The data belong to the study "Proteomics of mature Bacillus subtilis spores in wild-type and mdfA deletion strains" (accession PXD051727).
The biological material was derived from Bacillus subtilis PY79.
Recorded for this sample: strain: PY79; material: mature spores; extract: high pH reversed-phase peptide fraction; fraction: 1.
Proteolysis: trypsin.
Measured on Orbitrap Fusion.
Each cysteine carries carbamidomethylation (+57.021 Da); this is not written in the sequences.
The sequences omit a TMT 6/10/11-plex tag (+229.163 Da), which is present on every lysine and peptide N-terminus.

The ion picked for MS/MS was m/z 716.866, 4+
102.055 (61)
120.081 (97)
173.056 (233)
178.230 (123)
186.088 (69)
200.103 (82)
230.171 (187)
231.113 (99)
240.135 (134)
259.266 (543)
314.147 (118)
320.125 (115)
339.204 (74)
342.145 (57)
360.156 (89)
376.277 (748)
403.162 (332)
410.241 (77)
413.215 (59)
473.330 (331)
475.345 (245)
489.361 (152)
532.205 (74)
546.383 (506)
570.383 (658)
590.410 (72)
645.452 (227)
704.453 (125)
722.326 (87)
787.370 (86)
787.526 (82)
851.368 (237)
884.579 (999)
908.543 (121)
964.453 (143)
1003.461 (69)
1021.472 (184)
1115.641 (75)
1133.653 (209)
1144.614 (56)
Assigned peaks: Imm-E = 102.06, whole tag = 230.17, y1 = 376.28, int AVNQ = 413.22, y2 = 473.33, y3 = 570.38, b4 = 722.33, b5-CH4SO = 787.37, b5 = 851.37, b6 = 964.45, b7-H2O = 1003.46, b7 = 1021.47
Suggested sequence: SEM[+15.9949]EELGM[+15.9949]GGILAVNQGSTEPPK (0.90)
Modifications: oxidation on M3 and oxidation on M8
Molecular formula: C115[13C]8H204N28[15N]2O43S2
Calculated monoisotopic mass: 2863.4349 Da
Protein match: Probable cytosol aminopeptidase (pepA, O32106)
Position in protein: 218-240
Stretches of unproven order: S1-E4, M8-E20